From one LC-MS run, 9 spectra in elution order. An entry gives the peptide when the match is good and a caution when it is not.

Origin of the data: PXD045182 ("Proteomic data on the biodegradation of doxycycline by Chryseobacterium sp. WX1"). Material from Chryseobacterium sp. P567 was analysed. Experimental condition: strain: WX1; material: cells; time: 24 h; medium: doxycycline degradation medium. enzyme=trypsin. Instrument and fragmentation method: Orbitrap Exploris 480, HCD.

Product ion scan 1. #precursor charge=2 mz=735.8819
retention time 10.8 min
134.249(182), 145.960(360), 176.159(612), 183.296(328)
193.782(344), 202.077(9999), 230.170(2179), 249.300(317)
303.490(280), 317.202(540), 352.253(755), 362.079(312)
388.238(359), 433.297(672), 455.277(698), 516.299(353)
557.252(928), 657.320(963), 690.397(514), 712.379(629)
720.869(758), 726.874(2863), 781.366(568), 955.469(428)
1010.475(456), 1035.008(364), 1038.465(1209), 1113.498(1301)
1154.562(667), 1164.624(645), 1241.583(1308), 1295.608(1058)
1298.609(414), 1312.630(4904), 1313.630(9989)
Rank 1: [TMT6plex]-SAQNEQEGK[TMT6plex] with a sodium ion in place of a proton (+21.982 Da) (unlocalised) - 70%
Assignments: 230.170 (intact tag) | 317.202 (b_1) | 388.238 (b_2) | 433.297 (y_2) | 516.299 (b_3) | 690.397 (y_4) | 726.874 (precursor-H2O(2+)) | 781.366 (b_5) | 955.469 (y_6) | 1010.475 (a_7) | 1038.465 (b_7) | 1154.562 (y_8)

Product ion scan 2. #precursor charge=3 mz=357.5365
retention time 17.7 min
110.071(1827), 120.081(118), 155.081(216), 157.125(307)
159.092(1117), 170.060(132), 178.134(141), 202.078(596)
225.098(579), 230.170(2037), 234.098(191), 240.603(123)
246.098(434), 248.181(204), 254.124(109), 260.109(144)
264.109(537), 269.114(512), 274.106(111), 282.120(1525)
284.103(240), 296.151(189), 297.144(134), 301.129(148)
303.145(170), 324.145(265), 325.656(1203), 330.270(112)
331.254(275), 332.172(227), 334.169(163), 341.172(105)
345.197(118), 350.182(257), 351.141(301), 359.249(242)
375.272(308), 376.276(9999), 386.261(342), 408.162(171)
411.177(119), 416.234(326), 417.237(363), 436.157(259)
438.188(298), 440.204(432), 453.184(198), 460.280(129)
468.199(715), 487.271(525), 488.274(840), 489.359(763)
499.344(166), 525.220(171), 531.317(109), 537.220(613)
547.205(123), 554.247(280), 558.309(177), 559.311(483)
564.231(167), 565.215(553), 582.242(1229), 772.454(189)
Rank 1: GSHWNIK[TMT6plex] - 95%
Chemical formula: C46[13C]4H76N13[15N]O12
Explained intensity: 67%
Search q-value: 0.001
Assignments: 110.071 (imm. H) | 159.092 (imm. W) | 225.098 (int. SH) | 230.170 (intact tag) | 254.124 (a_3) | 264.109 (b_3-H2O) | 282.120 (b_3) | 296.151 (int. HW-CO) | 301.129 (int. WN) | 324.145 (int. HW) | 359.249 (y_1-NH3) | 376.276 (y_1) | 411.177 (int. SHW) | 438.188 (int. HWN) | 440.204 (a_4) | 468.199 (b_4) | 489.359 (y_2) | 525.220 (int. SHWN) | 554.247 (a_5) | 564.231 (b_5-H2O) | 565.215 (b_5-NH3) | 582.242 (b_5) | 772.454 (y_4-NH3)

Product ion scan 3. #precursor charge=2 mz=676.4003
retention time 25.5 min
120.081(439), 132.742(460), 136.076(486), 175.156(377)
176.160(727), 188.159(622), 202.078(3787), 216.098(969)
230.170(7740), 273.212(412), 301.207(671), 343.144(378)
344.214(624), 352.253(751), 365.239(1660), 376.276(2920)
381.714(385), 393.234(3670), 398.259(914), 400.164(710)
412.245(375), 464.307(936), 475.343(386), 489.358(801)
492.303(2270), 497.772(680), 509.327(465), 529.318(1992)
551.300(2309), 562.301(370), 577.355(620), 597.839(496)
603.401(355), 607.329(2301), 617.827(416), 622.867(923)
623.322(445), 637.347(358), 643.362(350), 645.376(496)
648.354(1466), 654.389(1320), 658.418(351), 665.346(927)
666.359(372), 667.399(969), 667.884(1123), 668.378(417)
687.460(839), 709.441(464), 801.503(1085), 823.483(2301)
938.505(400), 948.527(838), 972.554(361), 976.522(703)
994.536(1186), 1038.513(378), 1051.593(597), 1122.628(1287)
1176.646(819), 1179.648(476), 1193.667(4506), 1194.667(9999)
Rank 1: [TMT6plex]-ALDNPTIK[TMT6plex], carrying a sodium ion in place of a proton (+21.982 Da) at an undetermined site - 90%
Assignments: 230.170 (intact tag) | 273.212 (a_1) | 301.207 (b_1) | 376.276 (y_1) | 489.358 (y_2) | 551.300 (b_3) | 637.347 (a_4) | 665.346 (b_4) | 667.399 (precursor-H2O(2+)) | 667.884 (precursor-NH3(2+)) | 687.460 (y_4) | 801.503 (y_5) | 938.505 (y_6) | 948.527 (a_7) | 976.522 (b_7) | 1051.593 (y_7)

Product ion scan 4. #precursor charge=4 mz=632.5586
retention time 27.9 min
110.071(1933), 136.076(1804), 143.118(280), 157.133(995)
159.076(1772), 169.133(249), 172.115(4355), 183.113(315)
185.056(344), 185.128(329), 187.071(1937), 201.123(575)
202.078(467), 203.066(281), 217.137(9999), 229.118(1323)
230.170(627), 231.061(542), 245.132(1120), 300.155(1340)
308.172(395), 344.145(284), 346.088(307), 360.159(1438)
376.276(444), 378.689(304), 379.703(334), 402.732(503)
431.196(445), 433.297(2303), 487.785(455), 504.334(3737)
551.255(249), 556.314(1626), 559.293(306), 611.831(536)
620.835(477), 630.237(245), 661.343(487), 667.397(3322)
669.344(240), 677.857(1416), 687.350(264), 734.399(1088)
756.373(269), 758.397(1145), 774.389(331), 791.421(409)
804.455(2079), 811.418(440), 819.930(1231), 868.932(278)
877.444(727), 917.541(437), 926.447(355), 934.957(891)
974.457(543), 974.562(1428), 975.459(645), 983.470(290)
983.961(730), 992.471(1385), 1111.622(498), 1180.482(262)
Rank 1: MIDALDDDGNLNEHGLHYAGK[TMT6plex] - 99%
Chemical formula: C105[13C]4H168N29[15N]O37S
Explained intensity: 83%
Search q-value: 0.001
Assignments: 110.071 (imm. H) | 136.076 (imm. Y) | 157.133 (int. AL-CO) | 159.076 (int. DA-CO) | 185.128 (int. AL) | 187.071 (int. DA) | 201.123 (int. ID-CO) | 203.066 (int. DD-CO) | 217.137 (a_2) | 229.118 (int. ID) | 230.170 (intact tag) | 231.061 (int. DD) | 245.132 (b_2) | 300.155 (int. IDA) | 308.172 (int. HGL) | 344.145 (int. LDD) | 346.088 (int. DDD) | 360.159 (b_3) | 376.276 (y_1) | 402.732 (y_5(2+)) | 431.196 (b_4) | 433.297 (y_2) | 487.785 (y_7(2+)) | 504.334 (y_3) | 556.314 (y_8(2+)) | 611.831 (y_9-H2O(2+)) | 620.835 (y_9(2+)) | 667.397 (y_4) | 669.344 (y_10-NH3(2+)) | 677.857 (y_10(2+)) | 734.399 (y_11(2+)) | 791.421 (y_12(2+)) | 804.455 (y_5) | 811.418 (y_13-NH3(2+)) | 819.930 (y_13(2+)) | 868.932 (y_14-NH3(2+)) | 877.444 (y_14(2+)) | 917.541 (y_6) | 926.447 (y_15-NH3(2+)) | 934.957 (y_15(2+)) | 974.562 (y_7) | 983.470 (y_16-H2O(2+)) | 983.961 (y_16-NH3(2+)) | 992.471 (y_16(2+)) | 1111.622 (y_8)

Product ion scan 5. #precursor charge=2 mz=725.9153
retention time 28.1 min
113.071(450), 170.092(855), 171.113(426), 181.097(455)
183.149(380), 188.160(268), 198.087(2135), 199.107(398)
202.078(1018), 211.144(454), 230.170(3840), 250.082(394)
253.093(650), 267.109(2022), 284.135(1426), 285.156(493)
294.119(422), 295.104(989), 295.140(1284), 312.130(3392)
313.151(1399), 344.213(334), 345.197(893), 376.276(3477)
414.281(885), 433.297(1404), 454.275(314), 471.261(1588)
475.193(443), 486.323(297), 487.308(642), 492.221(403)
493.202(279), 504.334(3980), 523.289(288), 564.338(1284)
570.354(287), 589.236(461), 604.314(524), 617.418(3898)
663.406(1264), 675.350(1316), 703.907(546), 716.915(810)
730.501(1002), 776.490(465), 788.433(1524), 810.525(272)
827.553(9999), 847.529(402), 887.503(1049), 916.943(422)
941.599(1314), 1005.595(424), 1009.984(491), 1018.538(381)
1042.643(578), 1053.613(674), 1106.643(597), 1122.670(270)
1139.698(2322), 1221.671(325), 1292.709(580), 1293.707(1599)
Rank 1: [TMT6plex]-DTGTAIVMGK[TMT6plex] - 90%
Chemical formula: C57[13C]8H113N13[15N]2O19S
Explained intensity: 27%
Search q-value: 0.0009
Assignments: 230.170 (intact tag) | 345.197 (b_1) | 376.276 (y_1) | 433.297 (y_2) | 564.338 (y_3) | 604.314 (b_4) | 663.406 (y_4) | 675.350 (b_5) | 716.915 (precursor-H2O(2+)) | 776.490 (y_5) | 788.433 (b_6) | 847.529 (y_6) | 887.503 (b_7) | 1005.595 (y_8) | 1018.538 (b_8) | 1106.643 (y_9)

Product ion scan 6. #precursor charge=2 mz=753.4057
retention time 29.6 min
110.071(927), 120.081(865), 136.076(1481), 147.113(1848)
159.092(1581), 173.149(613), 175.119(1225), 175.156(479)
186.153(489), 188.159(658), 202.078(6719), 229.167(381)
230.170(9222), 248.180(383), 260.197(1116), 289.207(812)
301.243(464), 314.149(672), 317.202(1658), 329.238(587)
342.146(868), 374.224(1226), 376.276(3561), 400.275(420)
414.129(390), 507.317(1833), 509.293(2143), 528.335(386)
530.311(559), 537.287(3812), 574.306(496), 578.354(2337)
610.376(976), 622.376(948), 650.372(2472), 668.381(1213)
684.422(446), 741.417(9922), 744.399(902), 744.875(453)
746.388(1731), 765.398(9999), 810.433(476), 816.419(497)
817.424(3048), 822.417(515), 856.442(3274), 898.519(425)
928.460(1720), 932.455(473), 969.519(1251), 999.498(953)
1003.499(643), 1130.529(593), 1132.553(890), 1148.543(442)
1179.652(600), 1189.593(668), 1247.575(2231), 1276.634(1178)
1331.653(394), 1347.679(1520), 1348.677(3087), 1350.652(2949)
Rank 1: [TMT6plex]-SGYLN[Deamidated]YAMK[TMT6plex] - 99%
Chemical formula: C63[13C]8H110N12[15N]2O19S
Explained intensity: 56%
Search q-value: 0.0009
Assignments: 136.076 (imm. Y) | 230.170 (intact tag) | 289.207 (a_1) | 317.202 (b_1) | 374.224 (b_2) | 376.276 (y_1) | 507.317 (y_2) | 509.293 (a_3) | 537.287 (b_3) | 578.354 (y_3) | 622.376 (a_4) | 650.372 (b_4) | 741.417 (y_4) | 744.399 (precursor-H2O(2+)) | 765.398 (b_5) | 856.442 (y_5) | 928.460 (b_6) | 969.519 (y_6) | 999.498 (b_7) | 1130.529 (b_8)

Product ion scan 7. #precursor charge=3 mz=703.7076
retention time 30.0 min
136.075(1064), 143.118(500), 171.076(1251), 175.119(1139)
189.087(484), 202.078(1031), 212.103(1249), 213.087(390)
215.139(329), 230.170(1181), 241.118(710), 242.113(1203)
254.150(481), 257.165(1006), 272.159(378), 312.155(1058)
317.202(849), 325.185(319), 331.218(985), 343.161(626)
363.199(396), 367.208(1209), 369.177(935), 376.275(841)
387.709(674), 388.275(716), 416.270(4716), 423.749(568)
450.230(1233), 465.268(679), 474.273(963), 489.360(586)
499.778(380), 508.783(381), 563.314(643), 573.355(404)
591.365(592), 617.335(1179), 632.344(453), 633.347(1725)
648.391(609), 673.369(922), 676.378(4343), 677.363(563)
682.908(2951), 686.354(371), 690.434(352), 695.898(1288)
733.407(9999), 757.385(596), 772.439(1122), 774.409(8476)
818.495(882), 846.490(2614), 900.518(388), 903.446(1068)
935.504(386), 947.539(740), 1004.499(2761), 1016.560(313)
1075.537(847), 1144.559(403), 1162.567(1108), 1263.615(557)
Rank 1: [TMT6plex]-SVPYGITSATEPNISSTR - 99%
Chemical formula: C88[13C]4H150N23[15N]O32
Explained intensity: 61%
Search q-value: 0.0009
Assignments: 136.075 (imm. Y) | 171.076 (int. TS-H2O) | 175.119 (y_1) | 189.087 (int. TS) | 212.103 (int. PN) | 215.139 (int. IT) | 230.170 (intact tag) | 254.150 (int. GIT-H2O) | 272.159 (int. GIT) | 317.202 (b_1) | 325.185 (int. PNI) | 363.199 (y_3) | 387.709 (y_7(2+)) | 388.275 (a_2) | 416.270 (b_2) | 450.230 (y_4) | 563.314 (y_5) | 677.363 (y_6) | 733.407 (b_5) | 757.385 (y_7-NH3) | 774.409 (y_7) | 818.495 (a_6) | 846.490 (b_6) | 903.446 (y_8) | 947.539 (b_7) | 1004.499 (y_9) | 1016.560 (b_8-H2O) | 1075.537 (y_10) | 1144.559 (y_11-H2O) | 1162.567 (y_11) | 1263.615 (y_12)

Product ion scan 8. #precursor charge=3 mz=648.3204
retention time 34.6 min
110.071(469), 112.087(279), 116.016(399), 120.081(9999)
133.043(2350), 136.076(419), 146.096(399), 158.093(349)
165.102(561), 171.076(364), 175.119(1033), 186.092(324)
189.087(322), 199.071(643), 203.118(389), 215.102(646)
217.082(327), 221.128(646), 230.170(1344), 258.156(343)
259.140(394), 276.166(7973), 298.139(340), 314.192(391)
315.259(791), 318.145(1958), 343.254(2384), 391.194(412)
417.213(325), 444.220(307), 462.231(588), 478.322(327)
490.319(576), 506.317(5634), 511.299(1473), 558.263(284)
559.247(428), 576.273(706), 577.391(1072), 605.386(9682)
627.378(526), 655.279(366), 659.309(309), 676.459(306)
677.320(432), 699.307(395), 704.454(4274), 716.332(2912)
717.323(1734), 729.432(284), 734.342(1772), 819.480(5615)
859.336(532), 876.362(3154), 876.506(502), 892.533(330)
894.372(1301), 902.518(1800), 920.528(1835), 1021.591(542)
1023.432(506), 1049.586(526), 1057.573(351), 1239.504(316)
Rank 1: unassigned

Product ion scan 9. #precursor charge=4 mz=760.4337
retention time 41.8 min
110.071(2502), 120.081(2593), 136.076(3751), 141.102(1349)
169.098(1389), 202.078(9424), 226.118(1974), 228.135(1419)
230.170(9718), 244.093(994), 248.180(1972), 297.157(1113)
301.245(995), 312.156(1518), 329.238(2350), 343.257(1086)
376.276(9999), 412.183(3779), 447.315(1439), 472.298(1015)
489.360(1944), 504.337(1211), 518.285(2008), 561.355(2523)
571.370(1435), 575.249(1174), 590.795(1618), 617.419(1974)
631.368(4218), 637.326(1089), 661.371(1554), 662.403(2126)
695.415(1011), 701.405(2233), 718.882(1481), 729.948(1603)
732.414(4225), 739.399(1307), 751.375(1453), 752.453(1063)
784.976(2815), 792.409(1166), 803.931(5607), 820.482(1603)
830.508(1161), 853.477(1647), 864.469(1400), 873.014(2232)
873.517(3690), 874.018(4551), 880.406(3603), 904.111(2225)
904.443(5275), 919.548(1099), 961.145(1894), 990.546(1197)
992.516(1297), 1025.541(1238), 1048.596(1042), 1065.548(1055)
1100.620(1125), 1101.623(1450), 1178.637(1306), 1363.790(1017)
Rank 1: [TMT6plex]-EFMNELNAISTVK[TMT6plex]PEELANAK[TMT6plex] with an M+3 precursor - 70%; else [TMT6plex]-EFMNELN[Deamidated]AISTVK[TMT6plex]PEELANAK[TMT6plex] with an M+2 precursor - 10%
Either deamidation, or the instrument picked a heavier isotope.
Assignments (best match): 120.081 (imm. F) | 230.170 (intact tag) | 376.276 (y_1) | 447.315 (y_2) | 561.355 (y_3) | 637.326 (b_3) | 751.375 (b_4) | 820.482 (y_11-H2O(2+)) | 873.014 (y_12(2+)) | 873.517 (y_12(2+) M+1) | 874.018 (y_12(2+) M+2) | 880.406 (b_5) | 1100.620 (y_8) | 1101.623 (y_8 M+1)